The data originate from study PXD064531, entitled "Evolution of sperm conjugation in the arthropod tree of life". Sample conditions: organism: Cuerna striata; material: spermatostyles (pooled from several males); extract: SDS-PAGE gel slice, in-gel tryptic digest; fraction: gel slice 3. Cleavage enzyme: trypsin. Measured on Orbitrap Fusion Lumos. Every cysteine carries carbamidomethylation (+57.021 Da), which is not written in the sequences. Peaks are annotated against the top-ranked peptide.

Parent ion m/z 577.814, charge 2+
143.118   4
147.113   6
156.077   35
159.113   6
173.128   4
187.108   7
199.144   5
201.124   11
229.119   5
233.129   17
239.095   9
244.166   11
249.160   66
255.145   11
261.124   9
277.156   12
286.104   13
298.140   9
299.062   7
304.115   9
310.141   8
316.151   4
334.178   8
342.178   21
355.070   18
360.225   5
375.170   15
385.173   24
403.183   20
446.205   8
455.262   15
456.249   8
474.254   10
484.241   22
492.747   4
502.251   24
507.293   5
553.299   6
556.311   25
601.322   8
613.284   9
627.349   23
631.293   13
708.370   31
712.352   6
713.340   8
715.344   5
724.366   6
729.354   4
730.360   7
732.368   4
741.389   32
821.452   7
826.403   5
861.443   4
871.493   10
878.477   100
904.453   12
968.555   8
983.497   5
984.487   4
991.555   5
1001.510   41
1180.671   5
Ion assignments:
y(1)+	147.113
y(3)+	360.225
y(4)+	507.293
y(6)+	708.370
y(7)+	821.452
y(8)+	878.477
y(9)+	991.555
b(2)+	277.156
b(3)+	334.178
y(8)-NH3+	861.443
a(2)+	249.160
Assignment: YIGLSNFNVK
P(correct): 99%
Elemental formula: C54H83N13O15
Theoretical neutral mass: 1153.6132 Da
Explained intensity: 29%
Bond coverage: 7 of 9
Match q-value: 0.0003